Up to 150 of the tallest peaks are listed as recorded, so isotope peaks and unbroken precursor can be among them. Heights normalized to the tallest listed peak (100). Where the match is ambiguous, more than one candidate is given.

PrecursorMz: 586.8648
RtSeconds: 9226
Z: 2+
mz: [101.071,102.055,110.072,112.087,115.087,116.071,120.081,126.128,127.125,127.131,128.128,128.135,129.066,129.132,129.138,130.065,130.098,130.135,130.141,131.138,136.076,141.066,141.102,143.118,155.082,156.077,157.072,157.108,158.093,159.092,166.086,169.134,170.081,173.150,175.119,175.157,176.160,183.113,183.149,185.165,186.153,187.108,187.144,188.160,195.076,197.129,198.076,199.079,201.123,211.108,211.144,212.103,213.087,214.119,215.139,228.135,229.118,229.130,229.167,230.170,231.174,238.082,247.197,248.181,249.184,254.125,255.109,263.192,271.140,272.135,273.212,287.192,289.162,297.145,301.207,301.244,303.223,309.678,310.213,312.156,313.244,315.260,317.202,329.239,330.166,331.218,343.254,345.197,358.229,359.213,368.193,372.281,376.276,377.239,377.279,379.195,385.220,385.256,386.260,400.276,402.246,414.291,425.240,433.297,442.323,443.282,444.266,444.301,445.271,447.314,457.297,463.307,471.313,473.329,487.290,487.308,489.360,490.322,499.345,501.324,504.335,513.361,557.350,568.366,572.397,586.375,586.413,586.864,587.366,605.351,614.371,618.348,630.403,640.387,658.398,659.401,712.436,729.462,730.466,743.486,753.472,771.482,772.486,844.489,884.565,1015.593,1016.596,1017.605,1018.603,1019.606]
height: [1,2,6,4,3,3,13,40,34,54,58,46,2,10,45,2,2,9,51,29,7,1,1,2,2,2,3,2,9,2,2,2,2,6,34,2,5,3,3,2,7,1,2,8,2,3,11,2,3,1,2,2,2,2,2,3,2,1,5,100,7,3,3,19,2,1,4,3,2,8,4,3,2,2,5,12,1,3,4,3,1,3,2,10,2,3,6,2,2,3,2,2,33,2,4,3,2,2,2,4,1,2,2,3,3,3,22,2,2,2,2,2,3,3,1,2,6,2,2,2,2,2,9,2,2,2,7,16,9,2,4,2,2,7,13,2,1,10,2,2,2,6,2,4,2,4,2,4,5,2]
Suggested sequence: [TMT6plex]-VDLTLLNR, 99%
Chemical formula: C49[13C]4H94N13[15N]O15
Precursor error: +1.9 ppm
Intensity explained: 66%
Cleavages seen: 7 of 7
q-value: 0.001
Source protein: MPN domain-containing protein (EHUX00137_LOCUS11284, A0A7S3W857)
Location: 1012-1019
Taxon: Emiliania huxleyi
Stretches of unproven order: none
Ions assigned: y1 +R 175.119; y2 +N 289.162; y3 +L 402.246; y6 +LTL 729.462; y7 +D 844.489; b1 +[TMT6plex]-V 329.239; b2 +D 444.266; b3 +L 557.350; b4 +T 658.398; b5 +L 771.482; b6 +L 884.565; y1-H2O 157.108; y1-NH3 158.093; y2-NH3 272.135; y3-NH3 385.220; y6-NH3 712.436; b4-H2O 640.387; b5-H2O 753.472; a1 301.244; a4 630.403; a5 743.486; parent^2+ 586.864; DLT-H2O internal 312.156; DLT internal 330.166; Imm-R-NH3 112.087; cleaved tag 230.170; tag reporter 126.128; tag reporter 127.125; tag reporter 127.131; tag reporter 128.128; tag reporter 128.135; tag reporter 129.132; tag reporter 129.138; tag reporter 130.135; tag reporter 130.141; tag reporter 131.138; cleaved tag iso1 231.174; b2 iso1 445.271; parent^2+ iso1 587.366; b4 iso1 659.401; y6 iso1 730.466; b5 iso1 772.486

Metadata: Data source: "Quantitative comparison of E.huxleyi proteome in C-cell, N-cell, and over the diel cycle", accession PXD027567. Sample from Emiliania huxleyi. Proteins were digested with trypsin. Spectra from Q Exactive HF, fragmentation method HCD.